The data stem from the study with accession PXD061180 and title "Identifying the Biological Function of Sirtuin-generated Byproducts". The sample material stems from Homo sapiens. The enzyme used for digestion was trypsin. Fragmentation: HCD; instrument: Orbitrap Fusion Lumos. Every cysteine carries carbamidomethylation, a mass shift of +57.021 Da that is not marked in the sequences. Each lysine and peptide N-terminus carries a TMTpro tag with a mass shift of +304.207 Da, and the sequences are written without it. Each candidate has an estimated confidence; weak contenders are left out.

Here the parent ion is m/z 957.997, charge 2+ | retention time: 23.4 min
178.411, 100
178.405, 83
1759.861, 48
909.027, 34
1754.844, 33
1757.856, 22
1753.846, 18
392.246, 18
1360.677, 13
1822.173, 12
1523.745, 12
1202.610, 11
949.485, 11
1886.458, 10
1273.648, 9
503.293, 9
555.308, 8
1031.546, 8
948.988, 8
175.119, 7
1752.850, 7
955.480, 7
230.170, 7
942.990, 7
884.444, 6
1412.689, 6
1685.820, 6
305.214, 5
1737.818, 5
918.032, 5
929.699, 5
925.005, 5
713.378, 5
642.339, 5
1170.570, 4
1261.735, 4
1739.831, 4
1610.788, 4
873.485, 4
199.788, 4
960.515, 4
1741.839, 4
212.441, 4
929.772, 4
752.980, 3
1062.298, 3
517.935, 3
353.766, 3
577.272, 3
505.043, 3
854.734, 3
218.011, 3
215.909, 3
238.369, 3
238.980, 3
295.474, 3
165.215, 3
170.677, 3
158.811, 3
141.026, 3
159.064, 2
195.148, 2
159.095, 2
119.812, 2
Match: SYSAGNASQLEQLSR (99%)
PTMs: only the fixed ones
Calculated monoisotopic mass: 1913.9768 Da
Intensity explained: 24%
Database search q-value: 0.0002
Protein: KN motif and ankyrin repeat domain-containing protein 1 (KANK1, Q14678)
Protein's organism: Homo sapiens
Measured neutral mass: 1913.979 Da
Order not shown by the fragments: G5-N6, L10-E11, Q12-S14
Annotated peaks: {"y1": 175.119, "cleaved tag": 305.214, "b1": 392.246, "y4": 503.293, "b2": 555.308, "b3": 642.339, "b4": 713.378, "y7": 873.485, "b6": 884.444, "precursor-H2O++": 948.988, "precursor-NH3++": 949.485, "b7": 955.480, "y8": 960.515, "y9": 1031.546, "b9": 1170.570, "y11": 1202.610, "y12": 1273.648, "y13": 1360.677, "b11": 1412.689, "y14": 1523.745}